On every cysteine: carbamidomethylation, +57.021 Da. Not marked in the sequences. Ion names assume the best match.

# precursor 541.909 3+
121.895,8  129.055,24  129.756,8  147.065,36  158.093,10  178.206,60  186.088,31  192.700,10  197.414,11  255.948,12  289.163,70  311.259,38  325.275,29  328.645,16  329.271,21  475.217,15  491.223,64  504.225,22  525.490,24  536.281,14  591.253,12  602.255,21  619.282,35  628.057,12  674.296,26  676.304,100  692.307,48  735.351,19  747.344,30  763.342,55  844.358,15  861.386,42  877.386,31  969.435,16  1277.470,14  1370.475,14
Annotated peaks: 289.163 = y2 +NR; 491.223 = y4 +SD; 619.282 = y5 +Q; 676.304 = y6 +G; 747.344 = y7 +A; 861.386 = y8 +N; 504.225 = b4; 591.253 = b5 +S; 692.307 = b6 +T; 763.342 = b7 +A; 877.386 = b8 +N; 158.093 = y1-NH3; 602.255 = y5-NH3; 844.358 = y8-NH3; 674.296 = b6-H2O; 735.351 = a7; 186.088 = AN internal
Likeliest peptide: M(+15.99)RAESTANAGQSDNR 99%
Modifications: oxidation on M1
Chemical formula: C60H102N24O27S
Share of listed intensity explained: 62%
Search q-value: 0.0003
Protein match: Ankyrin repeat domain-containing protein 17 (ANKRD17, O75179)
Protein positions: 222-236

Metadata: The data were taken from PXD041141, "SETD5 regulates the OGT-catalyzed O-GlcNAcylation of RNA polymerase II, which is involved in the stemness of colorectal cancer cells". The material is from Homo sapiens. Experimental condition: material: cells; genotype: overexpression of Flag-tagged SETD5 and OGT; treatment: Thiamet-G (OGA inhibitor); extract: anti-FLAG immunoprecipitation, SETD5 gel band in-gel tryptic digest. The protein sample was treated with trypsin for digestion. Acquisition details: instrument Orbitrap Fusion Lumos, fragmentation HCD.